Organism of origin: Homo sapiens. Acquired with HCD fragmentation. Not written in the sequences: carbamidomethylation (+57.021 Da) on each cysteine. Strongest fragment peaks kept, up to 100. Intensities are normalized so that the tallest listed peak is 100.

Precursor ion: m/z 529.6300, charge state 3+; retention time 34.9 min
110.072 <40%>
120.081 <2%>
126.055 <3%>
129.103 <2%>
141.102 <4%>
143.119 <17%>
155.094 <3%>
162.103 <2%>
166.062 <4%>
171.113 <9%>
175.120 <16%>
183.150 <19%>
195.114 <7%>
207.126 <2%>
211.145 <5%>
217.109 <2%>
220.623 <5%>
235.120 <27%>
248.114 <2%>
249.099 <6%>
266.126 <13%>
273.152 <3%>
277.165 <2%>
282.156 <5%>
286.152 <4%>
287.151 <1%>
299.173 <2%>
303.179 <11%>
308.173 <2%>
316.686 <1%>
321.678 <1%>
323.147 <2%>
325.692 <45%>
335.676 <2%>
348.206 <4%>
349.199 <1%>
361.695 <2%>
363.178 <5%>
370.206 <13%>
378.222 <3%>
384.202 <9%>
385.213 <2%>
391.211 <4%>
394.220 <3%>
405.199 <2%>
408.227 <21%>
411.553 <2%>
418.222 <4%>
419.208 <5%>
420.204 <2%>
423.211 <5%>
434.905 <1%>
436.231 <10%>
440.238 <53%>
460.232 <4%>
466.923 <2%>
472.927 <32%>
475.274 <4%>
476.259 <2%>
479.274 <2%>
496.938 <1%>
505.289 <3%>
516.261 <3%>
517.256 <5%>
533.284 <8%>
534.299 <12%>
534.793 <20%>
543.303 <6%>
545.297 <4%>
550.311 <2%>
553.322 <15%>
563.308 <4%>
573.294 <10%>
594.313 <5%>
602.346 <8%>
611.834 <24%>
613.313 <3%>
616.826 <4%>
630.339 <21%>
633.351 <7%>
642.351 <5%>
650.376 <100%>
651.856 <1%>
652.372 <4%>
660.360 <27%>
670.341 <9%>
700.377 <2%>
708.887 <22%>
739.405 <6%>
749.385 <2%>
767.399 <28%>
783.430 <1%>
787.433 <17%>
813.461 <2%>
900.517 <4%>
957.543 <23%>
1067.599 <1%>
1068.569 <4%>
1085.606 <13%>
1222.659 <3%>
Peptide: VAPPHQGLHPIHQR
Confidence: 99%
PTMs: none; Formula: C71H111N25O17; Theoretical neutral mass: 1585.8590 Da; Explained intensity: 76%; Backbone bonds with an ion: 12 of 13; Protein: Spermatogenesis-associated protein 13 (SPATA13, Q96N96); Location: 601-614; Precursor neutral mass: 1585.868 Da; Order not shown by the fragments: V1-A2
Peak assignments: y1 at 175.120 | y2 at 303.179 | y3 at 440.238 | y3^2 at 220.623 | y4 at 553.322 | y4^2 at 277.165 | y5 at 650.376 | y5^2 at 325.692 | y6 at 787.433 | y6^2 at 394.220 | y7 at 900.517 | y8 at 957.543 | y8^2 at 479.274 | y9 at 1085.606 | y9^2 at 543.303 | y10 at 1222.659 | y10^2 at 611.834 | y11^2 at 660.360 | y12^2 at 708.887 | y12^3 at 472.927 | b2 at 171.113 | b6 at 630.339 | y2-NH3 at 286.152 | y3-NH3 at 423.211 | y5-NH3 at 633.351 | y9-NH3 at 1068.569 | y9-NH3^2 at 534.793 | y12-NH3^2 at 700.377 | b6-NH3 at 613.313 | a2 at 143.119 | a6 at 602.346 | internal PI-CO at 183.150 | internal PP at 195.114 | internal PH-CO at 207.126 | internal PI at 211.145 | internal PH at 235.120 | internal HQ at 266.126 | internal QGL at 299.173 | internal GLH at 308.173 | internal HQG at 323.147 | internal LHP at 348.206 | internal PHQ at 363.178 | internal PHQG at 420.204 | internal HQGL at 436.231 | internal PPHQ at 460.232 | internal PPHQG at 517.256 | internal PHQGL at 533.284 | internal PHQGLH at 670.341 | Imm-H at 110.072